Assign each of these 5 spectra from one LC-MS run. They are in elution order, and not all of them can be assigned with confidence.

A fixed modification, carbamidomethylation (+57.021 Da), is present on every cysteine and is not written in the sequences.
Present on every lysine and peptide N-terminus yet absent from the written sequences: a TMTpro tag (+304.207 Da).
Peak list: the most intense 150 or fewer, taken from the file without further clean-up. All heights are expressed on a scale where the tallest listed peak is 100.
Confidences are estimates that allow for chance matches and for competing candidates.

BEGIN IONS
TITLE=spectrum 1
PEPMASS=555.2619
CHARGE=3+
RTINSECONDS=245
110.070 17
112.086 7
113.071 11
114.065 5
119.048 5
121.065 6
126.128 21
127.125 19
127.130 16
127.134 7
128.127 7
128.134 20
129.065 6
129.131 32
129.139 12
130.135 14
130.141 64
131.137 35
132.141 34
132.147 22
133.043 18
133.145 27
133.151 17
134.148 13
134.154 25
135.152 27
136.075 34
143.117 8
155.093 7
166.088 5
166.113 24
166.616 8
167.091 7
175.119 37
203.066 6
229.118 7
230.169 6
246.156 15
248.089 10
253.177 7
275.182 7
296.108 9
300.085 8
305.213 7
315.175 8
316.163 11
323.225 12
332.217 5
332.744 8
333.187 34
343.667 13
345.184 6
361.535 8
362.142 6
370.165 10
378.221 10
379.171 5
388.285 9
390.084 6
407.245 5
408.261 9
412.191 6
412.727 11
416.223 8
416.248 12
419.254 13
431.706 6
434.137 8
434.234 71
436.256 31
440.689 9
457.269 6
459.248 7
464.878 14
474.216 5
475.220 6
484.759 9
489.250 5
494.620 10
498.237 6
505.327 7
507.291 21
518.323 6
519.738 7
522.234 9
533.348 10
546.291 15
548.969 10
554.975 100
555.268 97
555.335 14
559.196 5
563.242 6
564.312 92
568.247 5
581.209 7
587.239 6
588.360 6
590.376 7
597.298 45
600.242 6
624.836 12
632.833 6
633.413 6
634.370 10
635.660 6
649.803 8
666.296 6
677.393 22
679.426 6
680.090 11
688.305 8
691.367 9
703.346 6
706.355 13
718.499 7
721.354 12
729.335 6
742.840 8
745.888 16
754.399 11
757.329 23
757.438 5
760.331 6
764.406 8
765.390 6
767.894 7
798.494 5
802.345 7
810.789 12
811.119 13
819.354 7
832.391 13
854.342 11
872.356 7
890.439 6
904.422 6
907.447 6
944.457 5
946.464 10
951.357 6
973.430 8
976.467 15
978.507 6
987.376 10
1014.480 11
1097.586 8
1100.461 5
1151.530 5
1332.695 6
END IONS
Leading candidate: MAGIDDCYTSAR
Certainty: 99%
Modifications: only the fixed ones | Share of listed intensity explained: 49% | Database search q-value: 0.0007 | Organism: Homo sapiens
Peak assignments:
| m/z | ion |
|---|---|
| 112.086 | R-17 immonium |
| 126.128 | tag reporter |
| 127.125 | tag reporter |
| 127.130 | tag reporter |
| 127.134 | tag reporter |
| 128.127 | tag reporter |
| 128.134 | tag reporter |
| 129.065 | internal AG |
| 129.131 | tag reporter |
| 129.139 | tag reporter |
| 130.135 | tag reporter |
| 130.141 | tag reporter |
| 131.137 | tag reporter |
| 132.141 | tag reporter |
| 132.147 | tag reporter |
| 133.043 | C(cam) immonium |
| 133.145 | tag reporter |
| 133.151 | tag reporter |
| 134.148 | tag reporter |
| 134.154 | tag reporter |
| 135.152 | tag reporter |
| 136.075 | Y immonium |
| 175.119 | y1 |
| 229.118 | internal ID |
| 246.156 | y2 |
| 305.213 | whole tag |
| 315.175 | y3-18 |
| 316.163 | y3-17 |
| 333.187 | y3 |
| 370.165 | y6-18^2+ |
| 379.171 | y6^2+ |
| 408.261 | a1 |
| 416.223 | y4-18 |
| 434.234 | y4 |
| 436.256 | b1 |
| 507.291 | b2 |
| 564.312 | b3 |
| 597.298 | y5 |
| 677.393 | b4 |
| 757.329 | y6 |
| 832.391 | parent^2+ |
| 854.342 | y7-18 |
| 872.356 | y7 |
| 907.447 | b6 |
| 987.376 | y8 |
| 1100.461 | y9 |

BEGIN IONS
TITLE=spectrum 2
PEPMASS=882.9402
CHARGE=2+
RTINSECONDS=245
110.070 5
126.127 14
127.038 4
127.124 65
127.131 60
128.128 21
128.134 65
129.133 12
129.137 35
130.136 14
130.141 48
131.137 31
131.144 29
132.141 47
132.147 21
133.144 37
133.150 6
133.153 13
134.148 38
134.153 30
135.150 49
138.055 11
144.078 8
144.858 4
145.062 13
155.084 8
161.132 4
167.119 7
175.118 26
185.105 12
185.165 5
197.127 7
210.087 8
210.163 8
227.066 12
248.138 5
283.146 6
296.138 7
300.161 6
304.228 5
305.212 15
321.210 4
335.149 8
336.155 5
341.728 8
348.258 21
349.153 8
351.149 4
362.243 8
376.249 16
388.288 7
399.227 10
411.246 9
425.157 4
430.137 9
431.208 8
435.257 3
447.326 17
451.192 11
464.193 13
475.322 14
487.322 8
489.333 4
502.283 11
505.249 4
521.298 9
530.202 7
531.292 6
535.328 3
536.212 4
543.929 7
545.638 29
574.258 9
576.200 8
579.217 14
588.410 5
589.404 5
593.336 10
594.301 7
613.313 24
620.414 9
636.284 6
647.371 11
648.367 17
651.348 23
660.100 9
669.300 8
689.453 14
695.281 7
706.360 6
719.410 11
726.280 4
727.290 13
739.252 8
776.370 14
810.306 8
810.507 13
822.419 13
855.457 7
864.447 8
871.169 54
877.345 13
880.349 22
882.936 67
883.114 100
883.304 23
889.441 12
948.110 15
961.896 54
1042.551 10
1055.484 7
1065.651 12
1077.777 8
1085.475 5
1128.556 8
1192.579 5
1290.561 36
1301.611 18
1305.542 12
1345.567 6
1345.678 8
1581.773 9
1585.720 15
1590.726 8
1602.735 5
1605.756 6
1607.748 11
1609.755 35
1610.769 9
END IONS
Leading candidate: AVITPHDFDECR at M+1
Certainty: 99%
Modifications: only the fixed ones | Share of listed intensity explained: 42% | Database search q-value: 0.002 | Organism: Homo sapiens
Peak assignments:
| m/z | ion |
|---|---|
| 110.070 | H immonium |
| 126.127 | tag reporter |
| 127.124 | tag reporter |
| 127.131 | tag reporter |
| 128.128 | tag reporter |
| 128.134 | tag reporter |
| 129.133 | tag reporter |
| 129.137 | tag reporter |
| 130.136 | tag reporter |
| 130.141 | tag reporter |
| 131.137 | tag reporter |
| 131.144 | tag reporter |
| 132.141 | tag reporter |
| 132.147 | tag reporter |
| 133.144 | tag reporter |
| 133.150 | tag reporter |
| 133.153 | tag reporter |
| 134.148 | tag reporter |
| 134.153 | tag reporter |
| 135.150 | tag reporter |
| 175.118 | y1 |
| 305.212 | whole tag |
| 335.149 | y2 |
| 348.258 | a1 |
| 376.249 | b1 |
| 447.326 | a2 |
| 464.193 | y3 |
| 475.322 | b2 |
| 579.217 | y4 |
| 588.410 | b3 |
| 593.336 | b8^2+ |
| 636.284 | y10-18^2+ |
| 689.453 | b4 |
| 706.360 | b10-18^2+ |
| 726.280 | y5 |
| 727.290 | y5 iso1 |

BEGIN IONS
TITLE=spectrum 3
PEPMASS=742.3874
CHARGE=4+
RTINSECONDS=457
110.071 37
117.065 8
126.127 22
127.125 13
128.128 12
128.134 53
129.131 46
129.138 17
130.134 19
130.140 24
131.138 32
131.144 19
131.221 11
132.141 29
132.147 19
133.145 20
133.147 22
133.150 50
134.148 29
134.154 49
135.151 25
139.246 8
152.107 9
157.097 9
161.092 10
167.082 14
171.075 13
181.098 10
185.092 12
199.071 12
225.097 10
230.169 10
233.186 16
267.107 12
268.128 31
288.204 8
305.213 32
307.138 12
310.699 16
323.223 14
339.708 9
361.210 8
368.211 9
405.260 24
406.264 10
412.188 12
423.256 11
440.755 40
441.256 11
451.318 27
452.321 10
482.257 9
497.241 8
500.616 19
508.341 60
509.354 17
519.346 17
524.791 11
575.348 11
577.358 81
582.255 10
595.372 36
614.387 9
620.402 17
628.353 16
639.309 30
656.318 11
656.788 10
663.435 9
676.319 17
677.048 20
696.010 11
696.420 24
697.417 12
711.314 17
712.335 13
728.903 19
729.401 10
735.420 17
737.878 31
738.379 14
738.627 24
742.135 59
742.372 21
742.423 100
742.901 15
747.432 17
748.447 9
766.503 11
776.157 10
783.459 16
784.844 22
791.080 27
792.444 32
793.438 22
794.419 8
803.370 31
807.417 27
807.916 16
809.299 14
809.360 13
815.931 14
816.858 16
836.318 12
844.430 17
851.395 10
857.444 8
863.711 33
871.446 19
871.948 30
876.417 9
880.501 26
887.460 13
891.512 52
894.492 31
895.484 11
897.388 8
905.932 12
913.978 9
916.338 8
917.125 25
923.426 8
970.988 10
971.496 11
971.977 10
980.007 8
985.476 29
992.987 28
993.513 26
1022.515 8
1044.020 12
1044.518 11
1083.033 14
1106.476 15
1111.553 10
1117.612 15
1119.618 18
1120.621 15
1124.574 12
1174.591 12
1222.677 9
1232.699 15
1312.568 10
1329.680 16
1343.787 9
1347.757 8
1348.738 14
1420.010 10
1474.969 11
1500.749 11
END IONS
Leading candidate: TLTDGVLDIN(+0.98)HEQENTPSTSGK at M+1
Certainty: 80%
Next best: TLTDGVLDINHEQ(+0.98)ENTPSTSGK at M+1 - 5%
Organism: Homo sapiens
Peak assignments for the first candidate:
| m/z | ion |
|---|---|
| 110.071 | H immonium |
| 126.127 | tag reporter |
| 127.125 | tag reporter |
| 128.128 | tag reporter |
| 128.134 | tag reporter |
| 129.131 | tag reporter |
| 129.138 | tag reporter |
| 130.134 | tag reporter |
| 130.140 | tag reporter |
| 131.138 | tag reporter |
| 131.144 | tag reporter |
| 132.141 | tag reporter |
| 132.147 | tag reporter |
| 133.145 | tag reporter |
| 133.147 | tag reporter |
| 133.150 | tag reporter |
| 134.148 | tag reporter |
| 134.154 | tag reporter |
| 135.151 | tag reporter |
| 305.213 | whole tag |
| 339.708 | y4-18^2+ |
| 440.755 | y6^2+ |
| 441.256 | y6^2+ iso1 |
| 451.318 | y1 |
| 452.321 | y1 iso1 |
| 508.341 | y2 |
| 519.346 | b2 |
| 577.358 | y3-18 |
| 595.372 | y3 |
| 620.402 | b3 |
| 696.420 | y4 |
| 697.417 | y4 iso1 |
| 735.420 | b4 |
| 737.878 | parent-17^4+ |
| 742.135 | parent^4+ |
| 783.459 | y5 |
| 792.444 | b5 |
| 807.417 | b12^2+ |
| 807.916 | b12^2+ iso1 |
| 871.446 | b13^2+ |
| 871.948 | b13^2+ iso1 |
| 880.501 | y6 |
| 891.512 | b6 |
| 992.987 | b15^2+ |
| 1083.033 | b17-18^2+ |
| 1119.618 | b8 |
| 1120.621 | b8 iso1 |
| 1232.699 | b9 |

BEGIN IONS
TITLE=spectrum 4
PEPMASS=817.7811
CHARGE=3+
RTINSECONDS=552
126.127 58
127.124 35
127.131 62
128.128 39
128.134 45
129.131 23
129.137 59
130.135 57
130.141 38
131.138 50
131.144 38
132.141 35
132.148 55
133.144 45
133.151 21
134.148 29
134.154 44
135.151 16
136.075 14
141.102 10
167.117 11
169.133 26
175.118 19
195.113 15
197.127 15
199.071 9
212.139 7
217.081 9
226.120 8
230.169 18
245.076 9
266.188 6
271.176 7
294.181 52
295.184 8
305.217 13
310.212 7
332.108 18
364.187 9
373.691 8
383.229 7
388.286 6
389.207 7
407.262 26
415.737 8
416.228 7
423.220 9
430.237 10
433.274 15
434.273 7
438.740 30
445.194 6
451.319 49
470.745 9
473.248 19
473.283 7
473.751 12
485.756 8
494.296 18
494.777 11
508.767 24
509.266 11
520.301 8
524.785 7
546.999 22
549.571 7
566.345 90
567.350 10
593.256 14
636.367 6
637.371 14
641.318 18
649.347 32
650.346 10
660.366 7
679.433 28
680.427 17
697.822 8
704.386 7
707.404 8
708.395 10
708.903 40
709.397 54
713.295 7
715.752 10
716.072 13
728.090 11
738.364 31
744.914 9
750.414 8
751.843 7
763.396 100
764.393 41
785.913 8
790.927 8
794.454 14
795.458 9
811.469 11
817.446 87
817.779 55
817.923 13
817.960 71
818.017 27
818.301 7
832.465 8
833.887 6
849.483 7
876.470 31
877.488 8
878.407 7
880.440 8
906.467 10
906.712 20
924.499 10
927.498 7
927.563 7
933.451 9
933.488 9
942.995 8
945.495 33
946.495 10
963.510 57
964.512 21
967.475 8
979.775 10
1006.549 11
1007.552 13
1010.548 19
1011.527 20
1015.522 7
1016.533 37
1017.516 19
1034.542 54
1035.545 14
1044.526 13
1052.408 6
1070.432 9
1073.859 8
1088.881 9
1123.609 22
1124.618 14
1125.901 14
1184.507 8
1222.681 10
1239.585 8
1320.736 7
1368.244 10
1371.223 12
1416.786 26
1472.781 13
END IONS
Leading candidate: QSENISAPPVLSEDIDK at M+1
Certainty: 99%
Modifications: only the fixed ones | Share of listed intensity explained: 66% | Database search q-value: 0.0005 | Organism: Homo sapiens
Peak assignments:
| m/z | ion |
|---|---|
| 126.127 | tag reporter |
| 127.124 | tag reporter |
| 127.131 | tag reporter |
| 128.128 | tag reporter |
| 128.134 | tag reporter |
| 129.131 | tag reporter |
| 129.137 | tag reporter |
| 130.135 | tag reporter |
| 130.141 | tag reporter |
| 131.138 | tag reporter |
| 131.144 | tag reporter |
| 132.141 | tag reporter |
| 132.148 | tag reporter |
| 133.144 | tag reporter |
| 133.151 | tag reporter |
| 134.148 | tag reporter |
| 134.154 | tag reporter |
| 135.151 | tag reporter |
| 167.117 | internal PP-28 |
| 169.133 | internal PV-28 |
| 195.113 | internal PP |
| 197.127 | internal PV |
| 199.071 | internal SE-18 |
| 217.081 | internal SE |
| 245.076 | internal ED |
| 294.181 | internal PPV |
| 295.184 | internal PPV iso1 |
| 310.212 | internal PVL |
| 332.108 | internal SED |
| 407.262 | internal PPVL |
| 433.274 | b1 |
| 434.273 | b1 iso1 |
| 445.194 | internal LSED |
| 451.319 | y1 |
| 494.296 | internal PPVLS |
| 520.301 | b2 |
| 566.345 | y2 |
| 567.350 | y2 iso1 |
| 649.347 | b3 |
| 650.346 | b3 iso1 |
| 660.366 | y9^2+ |
| 679.433 | y3 |
| 708.903 | y10^2+ |
| 763.396 | b4 |
| 764.393 | b4 iso1 |
| 794.454 | y4 |
| 795.458 | y4 iso1 |
| 817.446 | parent^3+ |
| 817.779 | parent^3+ iso1 |
| 876.470 | b5 |
| 906.467 | y5-17 |
| 945.495 | b6-18 |
| 946.495 | b6-18 iso1 |
| 963.510 | b6 |
| 964.512 | b6 iso1 |
| 1006.549 | a7 |
| 1007.552 | a7 iso1 |
| 1010.548 | y6 |
| 1016.533 | b7-18 |
| 1017.516 | b7-17 |
| 1034.542 | b7 |
| 1035.545 | b7 iso1 |
| 1123.609 | y7 |
| 1124.618 | y7 iso1 |
| 1222.681 | y8 |
| 1416.786 | y10 |

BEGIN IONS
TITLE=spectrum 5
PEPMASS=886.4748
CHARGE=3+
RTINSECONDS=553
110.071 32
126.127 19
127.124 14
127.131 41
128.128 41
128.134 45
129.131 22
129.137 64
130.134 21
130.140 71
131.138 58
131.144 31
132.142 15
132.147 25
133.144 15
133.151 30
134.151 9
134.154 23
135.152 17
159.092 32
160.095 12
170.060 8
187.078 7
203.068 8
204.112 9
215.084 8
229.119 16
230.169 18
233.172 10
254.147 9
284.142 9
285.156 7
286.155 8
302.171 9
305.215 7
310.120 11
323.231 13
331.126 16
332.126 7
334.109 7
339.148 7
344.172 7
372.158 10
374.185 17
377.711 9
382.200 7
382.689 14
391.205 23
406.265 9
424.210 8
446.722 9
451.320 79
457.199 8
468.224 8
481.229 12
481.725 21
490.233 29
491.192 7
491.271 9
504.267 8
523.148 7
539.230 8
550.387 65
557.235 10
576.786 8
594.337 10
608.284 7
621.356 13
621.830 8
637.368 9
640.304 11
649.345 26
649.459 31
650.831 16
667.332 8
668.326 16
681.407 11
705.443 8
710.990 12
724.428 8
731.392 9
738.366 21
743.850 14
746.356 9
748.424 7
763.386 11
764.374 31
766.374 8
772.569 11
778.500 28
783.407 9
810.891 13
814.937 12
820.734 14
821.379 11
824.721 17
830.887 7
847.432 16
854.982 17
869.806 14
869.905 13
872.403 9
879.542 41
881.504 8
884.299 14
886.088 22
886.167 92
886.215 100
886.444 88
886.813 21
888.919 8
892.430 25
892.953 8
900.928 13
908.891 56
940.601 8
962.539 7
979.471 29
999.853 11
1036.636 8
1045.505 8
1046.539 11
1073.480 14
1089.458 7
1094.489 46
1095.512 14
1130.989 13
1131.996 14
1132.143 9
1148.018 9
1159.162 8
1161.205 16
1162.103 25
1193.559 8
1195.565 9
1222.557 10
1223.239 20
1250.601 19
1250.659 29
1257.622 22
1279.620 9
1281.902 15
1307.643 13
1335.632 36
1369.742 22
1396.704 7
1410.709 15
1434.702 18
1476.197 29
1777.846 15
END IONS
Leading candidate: TNEDQSDQLVWRTEVVK at M+2
Certainty: 90%
Modifications: only the fixed ones | Share of listed intensity explained: 41% | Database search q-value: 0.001 | Organism: Homo sapiens
Peak assignments:
| m/z | ion |
|---|---|
| 126.127 | tag reporter |
| 127.124 | tag reporter |
| 127.131 | tag reporter |
| 128.128 | tag reporter |
| 128.134 | tag reporter |
| 129.131 | tag reporter |
| 129.137 | tag reporter |
| 130.134 | tag reporter |
| 130.140 | tag reporter |
| 131.138 | tag reporter |
| 131.144 | tag reporter |
| 132.142 | tag reporter |
| 132.147 | tag reporter |
| 133.144 | tag reporter |
| 133.151 | tag reporter |
| 134.151 | tag reporter |
| 134.154 | tag reporter |
| 135.152 | tag reporter |
| 159.092 | W immonium |
| 305.215 | whole tag |
| 331.126 | internal DQS |
| 406.265 | b1 |
| 451.320 | y1 |
| 550.387 | y2 |
| 621.356 | a3 |
| 649.345 | b3 |
| 649.459 | y3 |
| 746.356 | b4-18 |
| 764.374 | b4 |
| 778.500 | y4 |
| 879.542 | y5 |
| 892.430 | b5 |
| 979.471 | b6 |
| 1094.489 | b7 |
| 1222.557 | b8 |
| 1307.643 | a9 |
| 1335.632 | b9 |
| 1434.702 | b10 |

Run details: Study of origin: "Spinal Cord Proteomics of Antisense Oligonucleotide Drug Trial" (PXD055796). Organism of origin: Homo sapiens. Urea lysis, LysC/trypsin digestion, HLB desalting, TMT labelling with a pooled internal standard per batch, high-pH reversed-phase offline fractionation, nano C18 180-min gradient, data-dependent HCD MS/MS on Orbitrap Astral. Recorded for this sample: run type: fraction series; material: spinal cord tissue; extract: high-pH reversed-phase peptide fraction; fraction: 58. Digestion enzyme: trypsin. Fragmentation by HCD; spectra measured on Orbitrap Astral.